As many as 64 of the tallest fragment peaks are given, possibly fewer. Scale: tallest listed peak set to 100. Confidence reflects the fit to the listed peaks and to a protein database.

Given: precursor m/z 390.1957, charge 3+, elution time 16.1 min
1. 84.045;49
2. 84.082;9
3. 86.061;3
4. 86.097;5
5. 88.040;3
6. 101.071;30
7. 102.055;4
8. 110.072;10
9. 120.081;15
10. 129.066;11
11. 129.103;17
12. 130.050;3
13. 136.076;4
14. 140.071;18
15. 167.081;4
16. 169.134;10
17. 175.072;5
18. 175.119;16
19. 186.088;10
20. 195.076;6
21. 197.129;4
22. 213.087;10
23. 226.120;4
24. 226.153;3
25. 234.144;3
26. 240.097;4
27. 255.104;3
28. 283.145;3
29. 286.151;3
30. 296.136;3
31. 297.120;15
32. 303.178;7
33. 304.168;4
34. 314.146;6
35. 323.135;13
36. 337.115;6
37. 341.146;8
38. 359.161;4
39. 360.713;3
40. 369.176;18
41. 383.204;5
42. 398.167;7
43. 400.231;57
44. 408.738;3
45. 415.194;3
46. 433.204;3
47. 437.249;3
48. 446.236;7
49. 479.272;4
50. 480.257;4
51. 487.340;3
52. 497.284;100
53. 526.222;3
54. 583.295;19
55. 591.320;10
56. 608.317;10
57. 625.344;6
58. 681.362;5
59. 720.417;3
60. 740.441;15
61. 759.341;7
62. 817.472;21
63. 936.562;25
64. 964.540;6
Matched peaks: 84.045 = Imm-E-H2O, 101.071 = Imm-Q, 102.055 = a1, 175.119 = y1, 213.087 = b2-H2O, 286.151 = y2-NH3, 303.178 = y2, 314.146 = internal-QGQ, 341.146 = b3-H2O, 359.161 = b3, 383.204 = y3-NH3, 398.167 = b4-H2O, 400.231 = y3, 415.194 = internal-TQGQ, 479.272 = y4-H2O, 480.257 = y4-NH3, 497.284 = y4, 526.222 = b5-H2O, 608.317 = y5-NH3, 625.344 = y5
What it could be:
1. ETQGQQPPQR (near certain)
Formula: C47H77N17O18
Precursor error: +1.7 ppm
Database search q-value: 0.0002
Precursor neutral mass: 1167.565 Da
Order taken from the database: E1-Q3, G4-Q5

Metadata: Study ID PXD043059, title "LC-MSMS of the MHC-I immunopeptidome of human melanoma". The sample was taken from Homo sapiens. The sample: extract: MHC class I immunoprecipitated peptides. The analysis was done without digesting the sample with a protease. The instrument was orbitrap.